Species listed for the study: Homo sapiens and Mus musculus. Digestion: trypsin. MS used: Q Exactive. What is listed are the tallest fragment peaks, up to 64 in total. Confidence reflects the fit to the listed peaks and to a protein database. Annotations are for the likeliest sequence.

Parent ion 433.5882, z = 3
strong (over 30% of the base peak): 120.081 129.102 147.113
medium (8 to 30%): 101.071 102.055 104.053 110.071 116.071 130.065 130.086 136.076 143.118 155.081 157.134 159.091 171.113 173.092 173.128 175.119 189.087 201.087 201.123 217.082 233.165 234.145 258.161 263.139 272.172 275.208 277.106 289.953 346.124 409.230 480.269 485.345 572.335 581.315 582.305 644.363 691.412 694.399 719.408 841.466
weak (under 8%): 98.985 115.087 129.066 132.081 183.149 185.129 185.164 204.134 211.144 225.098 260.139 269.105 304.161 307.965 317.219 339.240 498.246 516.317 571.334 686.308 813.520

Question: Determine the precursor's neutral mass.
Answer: That works out to 1297.743 Da: (m/z − 1.00728) × 3.

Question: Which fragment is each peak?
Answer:
Imm-Q	101.071
Imm-E	102.055
y1-H2O	129.102
y1-NH3	130.086
y1	147.113
Imm-W	159.091
a2	173.092
b2	201.087
y2	275.208
y4	485.345
y7	813.520

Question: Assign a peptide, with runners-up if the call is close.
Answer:
1) AEWVQTVPLKK: high, 99%

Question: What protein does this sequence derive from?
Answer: Serine/threonine-protein kinase MRCK gamma (CDC42BPG, Q6DT37, Homo sapiens), residues 1345 to 1355; it is shared, with other genes numbering 1.

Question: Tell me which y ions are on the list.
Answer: y1, y2, y4 and y7.

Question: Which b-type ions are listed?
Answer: b2.

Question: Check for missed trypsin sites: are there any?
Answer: After K10; 1 in total.